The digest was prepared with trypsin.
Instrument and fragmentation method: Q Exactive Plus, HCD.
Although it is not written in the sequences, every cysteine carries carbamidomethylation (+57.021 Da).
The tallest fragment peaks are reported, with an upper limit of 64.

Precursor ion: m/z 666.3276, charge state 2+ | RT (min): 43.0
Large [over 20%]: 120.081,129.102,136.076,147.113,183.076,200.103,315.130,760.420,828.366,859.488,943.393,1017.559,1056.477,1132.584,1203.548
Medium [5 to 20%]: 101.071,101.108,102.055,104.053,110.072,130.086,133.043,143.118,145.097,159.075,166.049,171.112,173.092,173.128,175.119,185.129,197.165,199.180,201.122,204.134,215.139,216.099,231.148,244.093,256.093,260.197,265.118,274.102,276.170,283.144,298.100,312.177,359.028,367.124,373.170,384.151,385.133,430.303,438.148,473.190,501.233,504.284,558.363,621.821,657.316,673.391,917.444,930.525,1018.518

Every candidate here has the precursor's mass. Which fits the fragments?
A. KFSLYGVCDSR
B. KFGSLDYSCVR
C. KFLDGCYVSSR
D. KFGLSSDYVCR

C, which is KFLDGCYVSSR. Matched b and y ions: 4 for A, 4 for B, 7 for C and 4 for D.

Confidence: 0.98
Explained peaks:
a1	101.108
immonium F	120.081
immonium C(cam)	133.043
immonium Y	136.076
y1	175.119
b2	276.170
b4	504.284
p-H2O^2+	657.316
y7	828.366
y8	943.393
y9	1056.477
y10	1203.548